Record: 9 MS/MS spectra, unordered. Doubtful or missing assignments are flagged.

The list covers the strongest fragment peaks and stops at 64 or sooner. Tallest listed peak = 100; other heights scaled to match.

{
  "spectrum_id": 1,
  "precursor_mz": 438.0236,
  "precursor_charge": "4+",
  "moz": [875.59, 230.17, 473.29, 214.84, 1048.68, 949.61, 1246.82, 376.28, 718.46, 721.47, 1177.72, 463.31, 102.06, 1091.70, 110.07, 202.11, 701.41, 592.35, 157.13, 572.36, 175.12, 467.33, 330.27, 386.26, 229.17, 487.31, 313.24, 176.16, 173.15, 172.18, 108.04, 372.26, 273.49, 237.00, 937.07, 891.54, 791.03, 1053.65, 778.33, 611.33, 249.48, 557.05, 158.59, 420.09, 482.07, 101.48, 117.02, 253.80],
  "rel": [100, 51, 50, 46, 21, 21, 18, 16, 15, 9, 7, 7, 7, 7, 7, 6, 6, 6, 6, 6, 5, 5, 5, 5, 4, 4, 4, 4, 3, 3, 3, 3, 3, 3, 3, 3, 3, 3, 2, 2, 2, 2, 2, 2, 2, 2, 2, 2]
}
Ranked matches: {"K[+229.1629]DVEVK[+229.1629]ESK[+229.1629]": "low", "[+229.1629]-KDVEVK[+229.1629]ESK[+229.1629]": "low"}
Interpreted peaks (first sequence): 102.06 [E immonium] | 230.17 [intact tag] | 330.27 [a1] | 376.28 [y1] | 463.31 [y2] | 473.29 [b2] | 572.36 [b3] | 592.35 [y3] | 701.41 [b4] | 949.61 [y4] | 1048.68 [y5] | 1177.72 [y6]

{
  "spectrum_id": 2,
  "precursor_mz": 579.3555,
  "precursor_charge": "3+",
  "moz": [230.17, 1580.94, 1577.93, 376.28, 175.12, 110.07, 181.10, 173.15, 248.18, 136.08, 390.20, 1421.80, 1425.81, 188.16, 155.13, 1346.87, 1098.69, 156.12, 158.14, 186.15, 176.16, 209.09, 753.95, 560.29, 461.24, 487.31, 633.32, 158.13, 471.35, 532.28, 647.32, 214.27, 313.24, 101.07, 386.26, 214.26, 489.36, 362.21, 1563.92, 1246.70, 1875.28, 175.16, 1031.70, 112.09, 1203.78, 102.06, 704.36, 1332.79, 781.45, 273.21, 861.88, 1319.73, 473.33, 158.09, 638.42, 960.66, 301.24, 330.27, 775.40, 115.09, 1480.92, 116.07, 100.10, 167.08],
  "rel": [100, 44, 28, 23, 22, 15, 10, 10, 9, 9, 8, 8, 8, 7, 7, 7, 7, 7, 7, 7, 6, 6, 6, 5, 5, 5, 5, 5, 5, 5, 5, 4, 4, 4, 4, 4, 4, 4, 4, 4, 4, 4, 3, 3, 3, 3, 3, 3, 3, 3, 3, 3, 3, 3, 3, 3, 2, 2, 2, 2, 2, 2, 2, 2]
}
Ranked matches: {"[+229.1629]-C[+57.0215]AATAANK[+229.1629]IK[+229.1629] at M+1": "fairly high"}
Interpreted peaks: 230.17 [intact tag] | 362.21 [a1] | 376.28 [y1] | 390.20 [b1] | 461.24 [b2] | 471.35 [y2-H2O] | 489.36 [y2] | 532.28 [b3] | 633.32 [b4] | 704.36 [b5] | 775.40 [b6] | 960.66 [y4] | 1031.70 [y5] | 1203.78 [y7] | 1246.70 [b8]

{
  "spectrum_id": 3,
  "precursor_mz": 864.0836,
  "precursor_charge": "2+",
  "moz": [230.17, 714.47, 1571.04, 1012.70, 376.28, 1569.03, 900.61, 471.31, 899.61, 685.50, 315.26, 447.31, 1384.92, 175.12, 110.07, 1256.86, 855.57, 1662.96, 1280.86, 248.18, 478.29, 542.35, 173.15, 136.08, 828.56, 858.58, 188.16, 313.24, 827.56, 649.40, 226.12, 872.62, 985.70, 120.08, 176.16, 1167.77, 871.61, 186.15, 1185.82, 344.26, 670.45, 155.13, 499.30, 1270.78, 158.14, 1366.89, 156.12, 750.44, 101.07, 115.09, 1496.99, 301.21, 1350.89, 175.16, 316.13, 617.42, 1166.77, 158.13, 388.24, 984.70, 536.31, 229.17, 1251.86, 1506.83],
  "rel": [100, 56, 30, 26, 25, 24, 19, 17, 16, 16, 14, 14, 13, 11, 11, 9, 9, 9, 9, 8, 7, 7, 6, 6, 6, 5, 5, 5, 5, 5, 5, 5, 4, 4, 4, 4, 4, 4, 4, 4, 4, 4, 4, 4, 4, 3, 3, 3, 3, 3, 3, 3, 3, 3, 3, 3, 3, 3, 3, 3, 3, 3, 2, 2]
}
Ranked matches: {"[+229.1629]-IQAK[+229.1629]LPGIAK[+229.1629] at M+1": "high"}
Interpreted peaks: 101.07 [Q immonium] | 230.17 [intact tag] | 315.26 [a1] | 376.28 [y1] | 447.31 [y2] | 471.31 [b2] | 542.35 [b3] | 617.42 [y4] | 670.45 [int QAK[+229.1629]L] | 714.47 [y5] | 827.56 [y6] | 828.56 [y6 isotope] | 871.61 [a4] | 872.62 [a4 isotope] | 899.61 [b4] | 900.61 [b4 isotope] | 984.70 [a5] | 985.70 [a5 isotope] | 1012.70 [b5] | 1166.77 [b7] | 1167.77 [b7 isotope] | 1350.89 [b9] | 1366.89 [y9-NH3]

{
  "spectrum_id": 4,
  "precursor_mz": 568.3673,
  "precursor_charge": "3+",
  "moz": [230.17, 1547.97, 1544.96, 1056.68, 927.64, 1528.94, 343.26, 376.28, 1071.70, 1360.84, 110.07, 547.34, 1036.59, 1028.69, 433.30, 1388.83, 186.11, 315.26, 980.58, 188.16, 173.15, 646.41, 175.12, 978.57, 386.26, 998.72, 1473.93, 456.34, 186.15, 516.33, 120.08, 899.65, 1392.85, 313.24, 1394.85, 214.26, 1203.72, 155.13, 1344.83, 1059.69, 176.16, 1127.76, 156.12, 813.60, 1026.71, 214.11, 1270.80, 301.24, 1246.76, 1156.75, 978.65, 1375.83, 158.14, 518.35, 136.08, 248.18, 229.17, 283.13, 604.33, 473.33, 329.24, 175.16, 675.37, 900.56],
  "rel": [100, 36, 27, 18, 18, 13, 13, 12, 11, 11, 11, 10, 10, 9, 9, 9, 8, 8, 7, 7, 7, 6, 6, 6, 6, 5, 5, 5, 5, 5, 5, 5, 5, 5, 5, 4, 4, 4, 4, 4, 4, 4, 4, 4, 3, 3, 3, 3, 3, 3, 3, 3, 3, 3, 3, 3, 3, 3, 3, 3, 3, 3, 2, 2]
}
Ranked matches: {"[+229.1629]-ILK[+229.1629]NEVNGK[+229.1629] at M+1": "high"}
Interpreted peaks: 230.17 [intact tag] | 315.26 [a1] | 343.26 [b1] | 376.28 [y1] | 433.30 [y2] | 456.34 [b2] | 547.34 [y3] | 646.41 [y4] | 813.60 [b3] | 899.65 [a4] | 927.64 [b4] | 1028.69 [a5] | 1056.68 [b5] | 1246.76 [y7]

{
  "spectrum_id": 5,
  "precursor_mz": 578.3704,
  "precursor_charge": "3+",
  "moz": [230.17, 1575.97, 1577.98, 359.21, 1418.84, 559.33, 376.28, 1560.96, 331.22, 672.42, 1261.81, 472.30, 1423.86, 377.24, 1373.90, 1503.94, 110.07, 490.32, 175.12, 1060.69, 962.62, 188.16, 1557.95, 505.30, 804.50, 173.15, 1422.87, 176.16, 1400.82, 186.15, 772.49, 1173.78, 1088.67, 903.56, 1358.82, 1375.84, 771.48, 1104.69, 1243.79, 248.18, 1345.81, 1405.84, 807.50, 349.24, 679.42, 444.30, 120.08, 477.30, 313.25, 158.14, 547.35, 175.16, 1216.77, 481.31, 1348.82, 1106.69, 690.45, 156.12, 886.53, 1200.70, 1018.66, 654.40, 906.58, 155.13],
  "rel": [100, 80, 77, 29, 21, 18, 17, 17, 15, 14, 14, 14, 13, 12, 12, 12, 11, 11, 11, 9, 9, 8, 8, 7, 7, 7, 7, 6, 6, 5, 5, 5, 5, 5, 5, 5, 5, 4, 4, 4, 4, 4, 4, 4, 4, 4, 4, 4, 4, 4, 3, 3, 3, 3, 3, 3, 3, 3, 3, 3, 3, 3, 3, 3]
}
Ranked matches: {"[+229.1629]-ELSLVNK[+229.1629]NK[+229.1629] at M+1": "high"}
Interpreted peaks: 230.17 [intact tag] | 331.22 [a1] | 359.21 [b1] | 376.28 [y1] | 444.30 [a2] | 472.30 [b2] | 481.31 [y4^2+] | 490.32 [y2] | 559.33 [b3] | 654.40 [b4-H2O] | 672.42 [b4] | 771.48 [b5] | 772.49 [b5 isotope] | 1060.69 [y5] | 1173.78 [y6] | 1243.79 [y7-NH3] | 1373.90 [y8]

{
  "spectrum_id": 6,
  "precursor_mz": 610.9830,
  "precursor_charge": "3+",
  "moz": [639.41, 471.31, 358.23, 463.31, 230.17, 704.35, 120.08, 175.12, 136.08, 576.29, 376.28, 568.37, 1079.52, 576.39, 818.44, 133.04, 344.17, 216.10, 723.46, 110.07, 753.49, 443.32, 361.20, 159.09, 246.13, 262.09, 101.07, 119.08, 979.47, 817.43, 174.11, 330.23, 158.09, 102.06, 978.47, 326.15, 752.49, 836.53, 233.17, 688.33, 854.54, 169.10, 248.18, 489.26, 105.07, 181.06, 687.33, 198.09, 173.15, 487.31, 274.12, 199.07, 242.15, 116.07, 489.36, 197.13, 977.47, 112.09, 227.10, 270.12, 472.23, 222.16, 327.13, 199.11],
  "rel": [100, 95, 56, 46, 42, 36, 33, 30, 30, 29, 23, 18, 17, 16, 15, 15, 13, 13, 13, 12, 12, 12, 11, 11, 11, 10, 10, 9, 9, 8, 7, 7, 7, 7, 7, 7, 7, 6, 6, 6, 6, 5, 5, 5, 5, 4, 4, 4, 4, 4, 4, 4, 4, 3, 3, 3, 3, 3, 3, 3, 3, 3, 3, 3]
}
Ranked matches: {"SQESDGVEYIFISK[+229.1629]": "fairly high"}
Interpreted peaks: 101.07 [Q immonium] | 102.06 [E immonium] | 120.08 [F immonium] | 136.08 [Y immonium] | 198.09 [b2-H2O] | 199.07 [b2-NH3] | 216.10 [b2] | 230.17 [intact tag] | 327.13 [b3-H2O] | 376.28 [y1] | 463.31 [y2] | 576.39 [y3] | 723.46 [y4]

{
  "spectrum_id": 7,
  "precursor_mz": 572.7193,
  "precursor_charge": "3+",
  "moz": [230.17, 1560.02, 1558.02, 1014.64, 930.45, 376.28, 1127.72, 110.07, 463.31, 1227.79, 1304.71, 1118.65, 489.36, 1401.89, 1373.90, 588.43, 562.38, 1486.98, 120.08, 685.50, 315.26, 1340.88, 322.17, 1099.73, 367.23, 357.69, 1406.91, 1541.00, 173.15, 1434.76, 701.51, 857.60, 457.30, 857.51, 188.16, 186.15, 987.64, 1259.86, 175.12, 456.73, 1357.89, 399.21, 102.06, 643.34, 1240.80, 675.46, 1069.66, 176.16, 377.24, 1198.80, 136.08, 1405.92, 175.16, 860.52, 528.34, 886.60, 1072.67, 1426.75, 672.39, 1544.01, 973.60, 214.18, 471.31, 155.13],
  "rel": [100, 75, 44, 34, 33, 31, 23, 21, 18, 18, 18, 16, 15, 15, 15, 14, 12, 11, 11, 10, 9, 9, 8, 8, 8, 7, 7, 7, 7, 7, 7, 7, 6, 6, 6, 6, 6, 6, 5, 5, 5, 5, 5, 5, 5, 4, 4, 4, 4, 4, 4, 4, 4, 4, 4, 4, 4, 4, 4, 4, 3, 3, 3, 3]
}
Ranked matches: {"[+229.1629]-LNAK[+229.1629]EIVLK[+229.1629] at M+1": "high"}
Interpreted peaks: 102.06 [E immonium] | 230.17 [intact tag] | 315.26 [a1] | 376.28 [y1] | 457.30 [b2] | 489.36 [y2] | 528.34 [b3] | 588.43 [y3] | 701.51 [y4] | 1014.64 [b5] | 1099.73 [a6] | 1127.72 [b6]

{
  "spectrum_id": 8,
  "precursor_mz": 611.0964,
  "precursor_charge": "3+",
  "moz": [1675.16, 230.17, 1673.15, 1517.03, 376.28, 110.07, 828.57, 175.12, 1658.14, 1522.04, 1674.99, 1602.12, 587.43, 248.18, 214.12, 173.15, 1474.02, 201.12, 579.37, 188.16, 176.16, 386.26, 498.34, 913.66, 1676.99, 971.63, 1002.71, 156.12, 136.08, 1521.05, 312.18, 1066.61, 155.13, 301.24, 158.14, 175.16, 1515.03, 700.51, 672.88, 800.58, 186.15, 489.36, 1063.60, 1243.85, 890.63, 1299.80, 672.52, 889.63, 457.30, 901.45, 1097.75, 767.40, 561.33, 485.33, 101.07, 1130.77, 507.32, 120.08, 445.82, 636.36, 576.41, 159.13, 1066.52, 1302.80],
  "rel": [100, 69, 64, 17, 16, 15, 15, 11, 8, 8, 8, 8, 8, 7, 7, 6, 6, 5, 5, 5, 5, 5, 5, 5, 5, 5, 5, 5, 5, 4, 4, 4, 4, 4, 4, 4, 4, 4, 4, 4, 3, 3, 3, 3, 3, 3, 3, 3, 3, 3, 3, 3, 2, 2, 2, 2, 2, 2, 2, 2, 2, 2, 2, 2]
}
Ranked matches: {"[+229.1629]-K[+229.1629]LQIGVK[+229.1629]K[+229.1629] at M+1": "fairly high"}
Interpreted peaks: 101.07 [Q immonium] | 230.17 [intact tag] | 376.28 [y1] | 587.43 [b1] | 672.52 [a2] | 700.51 [b2] | 800.58 [a3] | 828.57 [b3] | 889.63 [y4] | 890.63 [y4 isotope] | 1002.71 [y5] | 1097.75 [b6] | 1130.77 [y6] | 1243.85 [y7]

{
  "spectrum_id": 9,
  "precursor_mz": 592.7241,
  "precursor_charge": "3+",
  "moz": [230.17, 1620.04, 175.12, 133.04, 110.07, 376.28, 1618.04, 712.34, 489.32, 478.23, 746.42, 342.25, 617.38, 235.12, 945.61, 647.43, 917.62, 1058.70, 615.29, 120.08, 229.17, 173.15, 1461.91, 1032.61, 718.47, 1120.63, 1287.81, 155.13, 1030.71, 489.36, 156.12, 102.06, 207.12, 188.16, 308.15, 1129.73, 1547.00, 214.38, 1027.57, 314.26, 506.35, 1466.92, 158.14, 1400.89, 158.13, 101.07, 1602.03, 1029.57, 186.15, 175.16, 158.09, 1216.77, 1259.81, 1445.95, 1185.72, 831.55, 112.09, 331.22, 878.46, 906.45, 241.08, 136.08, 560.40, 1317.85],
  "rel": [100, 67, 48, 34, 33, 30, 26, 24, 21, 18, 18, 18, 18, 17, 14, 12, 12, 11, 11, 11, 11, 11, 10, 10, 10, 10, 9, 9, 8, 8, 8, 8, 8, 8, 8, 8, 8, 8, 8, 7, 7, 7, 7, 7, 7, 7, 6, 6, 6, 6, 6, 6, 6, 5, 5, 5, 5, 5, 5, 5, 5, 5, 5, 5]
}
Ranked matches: {"TK[+229.1629]K[+229.1629]ELASALK[+229.1629]": "high"}
Interpreted peaks: 102.06 [E immonium] | 230.17 [intact tag] | 376.28 [y1] | 489.36 [y2] | 560.40 [y3] | 647.43 [y4] | 718.47 [y5] | 831.55 [y6] | 917.62 [a4] | 945.61 [b4] | 1030.71 [a5] | 1058.70 [b5] | 1129.73 [b6] | 1216.77 [b7] | 1259.81 [a8] | 1287.81 [b8] | 1317.85 [y8] | 1400.89 [b9]

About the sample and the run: This sample is of Homo sapiens origin. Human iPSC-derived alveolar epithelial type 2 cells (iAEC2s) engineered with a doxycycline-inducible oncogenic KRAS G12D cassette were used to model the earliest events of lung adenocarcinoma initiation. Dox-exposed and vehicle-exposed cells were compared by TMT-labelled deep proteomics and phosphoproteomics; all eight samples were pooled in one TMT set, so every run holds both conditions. Enzyme: trypsin. Instrument | Q Exactive HF-X. Where isotope peaks gave a fragment's charge, it was converted to its singly charged m/z.